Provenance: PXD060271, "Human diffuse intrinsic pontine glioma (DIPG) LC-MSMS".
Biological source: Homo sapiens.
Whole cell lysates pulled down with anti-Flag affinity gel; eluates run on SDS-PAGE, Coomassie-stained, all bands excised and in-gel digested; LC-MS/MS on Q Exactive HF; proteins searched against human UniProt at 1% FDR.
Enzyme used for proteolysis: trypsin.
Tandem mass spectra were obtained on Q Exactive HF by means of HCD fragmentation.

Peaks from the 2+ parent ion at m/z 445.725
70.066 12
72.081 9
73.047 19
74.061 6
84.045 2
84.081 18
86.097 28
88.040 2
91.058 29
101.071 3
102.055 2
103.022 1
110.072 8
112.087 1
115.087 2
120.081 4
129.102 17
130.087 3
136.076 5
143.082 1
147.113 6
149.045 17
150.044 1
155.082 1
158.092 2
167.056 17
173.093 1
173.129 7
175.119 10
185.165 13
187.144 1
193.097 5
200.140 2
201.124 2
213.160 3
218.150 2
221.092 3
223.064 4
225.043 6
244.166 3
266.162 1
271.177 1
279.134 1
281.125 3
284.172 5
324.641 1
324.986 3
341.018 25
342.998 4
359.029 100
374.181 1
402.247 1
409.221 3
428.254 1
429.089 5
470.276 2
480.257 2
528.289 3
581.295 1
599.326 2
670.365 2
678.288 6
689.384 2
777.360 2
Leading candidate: IVGC[Trioxidation]SVHK
Confidence: 0.70
Fragment assignments:
72.081 → V immonium
84.081 → K-NH3 immonium
86.097 → L/I immonium
110.072 → H immonium
129.102 → y1-H2O
130.087 → y1-NH3
147.113 → y1
185.165 → a2
213.160 → b2
266.162 → y2-H2O
284.172 → y2
470.276 → y4
678.288 → y6
777.360 → y7